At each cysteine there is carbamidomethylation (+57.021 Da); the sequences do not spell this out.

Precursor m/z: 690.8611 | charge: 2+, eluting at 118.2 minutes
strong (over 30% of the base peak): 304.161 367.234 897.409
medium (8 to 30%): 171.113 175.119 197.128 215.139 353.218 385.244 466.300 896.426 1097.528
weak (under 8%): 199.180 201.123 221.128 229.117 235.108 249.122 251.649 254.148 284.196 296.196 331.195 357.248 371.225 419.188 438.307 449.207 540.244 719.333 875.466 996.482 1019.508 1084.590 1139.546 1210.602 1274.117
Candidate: AVITVPAYFN(deam)ER
Match probability: 99%
Mods: deamidation on N10 | Calculated mass: 1379.7085 Da | Bonds covered: 7 of 11 | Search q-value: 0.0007 | Neutral mass: 1379.708 Da | Order not shown by the fragments: A1-V2, P6-F9
Fragment annotation:
mz,ion
171.113,b2
175.119,y1
197.128,VP internal
201.123,TV internal
215.139,IT internal
235.108,AY internal
284.196,b3
304.161,y2
357.248,a4
367.234,b4-H2O
385.244,b4
419.188,y3
449.207,y7++
466.300,b5-H2O
897.409,y7
996.482,y8
1097.528,y9
1210.602,y10

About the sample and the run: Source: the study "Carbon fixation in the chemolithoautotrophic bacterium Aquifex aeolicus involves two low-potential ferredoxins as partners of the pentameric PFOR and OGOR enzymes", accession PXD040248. Organism(s): Aquifex aeolicus. Recorded for this sample: strain: VF5; material: cells; medium: SME mineral medium with H2/CO2 and thiosulfate; time: late exponential phase; extract: soluble fraction. Protein digestion was performed with trypsin. Acquisition: HCD on Q Exactive.